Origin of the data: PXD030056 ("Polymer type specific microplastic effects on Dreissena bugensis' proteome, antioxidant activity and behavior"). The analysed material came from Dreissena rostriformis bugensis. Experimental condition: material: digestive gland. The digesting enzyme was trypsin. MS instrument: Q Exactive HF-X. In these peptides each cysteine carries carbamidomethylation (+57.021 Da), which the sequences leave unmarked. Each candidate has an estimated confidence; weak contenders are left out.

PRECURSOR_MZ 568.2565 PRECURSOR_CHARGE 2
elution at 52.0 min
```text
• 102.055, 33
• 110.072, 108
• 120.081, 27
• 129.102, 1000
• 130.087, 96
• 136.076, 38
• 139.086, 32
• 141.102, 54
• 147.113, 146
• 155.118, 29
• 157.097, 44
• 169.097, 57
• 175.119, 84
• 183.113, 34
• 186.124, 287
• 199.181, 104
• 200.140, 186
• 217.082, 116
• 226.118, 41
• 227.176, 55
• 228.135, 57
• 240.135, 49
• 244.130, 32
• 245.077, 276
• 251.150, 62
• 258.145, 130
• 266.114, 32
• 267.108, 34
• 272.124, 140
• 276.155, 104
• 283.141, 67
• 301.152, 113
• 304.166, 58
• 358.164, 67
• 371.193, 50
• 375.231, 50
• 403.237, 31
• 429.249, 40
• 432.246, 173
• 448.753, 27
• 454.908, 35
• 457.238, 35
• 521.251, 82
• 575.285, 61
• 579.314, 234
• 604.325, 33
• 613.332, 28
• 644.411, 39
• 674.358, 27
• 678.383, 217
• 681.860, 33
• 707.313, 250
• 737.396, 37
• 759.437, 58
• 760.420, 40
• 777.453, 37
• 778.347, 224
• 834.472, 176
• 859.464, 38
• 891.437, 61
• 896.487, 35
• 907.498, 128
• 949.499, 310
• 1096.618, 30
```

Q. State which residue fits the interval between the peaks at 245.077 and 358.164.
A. The two peaks differ by 113.087; this matches leucine or isoleucine (L/I), residue mass 113.084.

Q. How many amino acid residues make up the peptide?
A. It has 10 residues.

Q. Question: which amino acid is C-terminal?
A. R, arginine.

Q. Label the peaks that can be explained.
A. 102.06 imm. E, 175.12 y1+, 217.08 a2+, 245.08 b2+, 358.16 b3+, 521.25 y4+, 707.31 y6+, 778.35 y7+, 891.44 y8+

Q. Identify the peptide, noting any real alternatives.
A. DELAGESVCR (99%)

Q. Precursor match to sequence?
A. Theoretical m/z 568.2560; mass error +0.8 ppm.